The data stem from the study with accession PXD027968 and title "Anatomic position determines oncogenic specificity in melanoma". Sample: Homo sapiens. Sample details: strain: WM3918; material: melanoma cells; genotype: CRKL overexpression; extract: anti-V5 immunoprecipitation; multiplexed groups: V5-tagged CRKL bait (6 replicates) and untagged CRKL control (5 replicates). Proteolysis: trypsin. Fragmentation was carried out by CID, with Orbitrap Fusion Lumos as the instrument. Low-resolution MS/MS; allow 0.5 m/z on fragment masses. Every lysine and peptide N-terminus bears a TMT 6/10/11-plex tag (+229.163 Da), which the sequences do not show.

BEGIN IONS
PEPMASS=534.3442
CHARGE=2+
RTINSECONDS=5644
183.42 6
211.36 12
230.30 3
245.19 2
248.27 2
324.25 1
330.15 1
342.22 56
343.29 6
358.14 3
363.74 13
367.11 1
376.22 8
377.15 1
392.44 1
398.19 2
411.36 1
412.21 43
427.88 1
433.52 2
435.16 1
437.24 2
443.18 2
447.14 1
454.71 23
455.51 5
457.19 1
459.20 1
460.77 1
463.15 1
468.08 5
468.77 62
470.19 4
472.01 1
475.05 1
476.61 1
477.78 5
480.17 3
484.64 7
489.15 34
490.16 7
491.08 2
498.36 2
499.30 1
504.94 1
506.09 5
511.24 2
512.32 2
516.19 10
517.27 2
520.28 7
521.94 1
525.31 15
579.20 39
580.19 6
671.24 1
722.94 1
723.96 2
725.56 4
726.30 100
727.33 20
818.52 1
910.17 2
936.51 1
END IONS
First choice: HLVFPLL
Probability: 99%
Modifications: only the fixed ones; Elemental formula: C51[13C]4H87N10[15N]O10; Bonds covered: 5 of 6; Protein match: Eukaryotic translation initiation factor 3 subunit E (EIF3E, P60228); Protein's organism: Homo sapiens; Peptide ends: one end was not made by the enzyme; Residues whose order the peaks leave open: H1-L2
Ion assignments: 245.19 y(2); 342.22 y(3); 489.15 y(4); 480.17 b(2); 579.20 b(3); 726.30 b(4); 363.74 b(4)(2+); 412.21 b(5)(2+); 468.77 b(6)(2+); 525.31 prec-H2O(2+); 490.16 y(4) iso1; 580.19 b(3) iso1; 727.33 b(4) iso1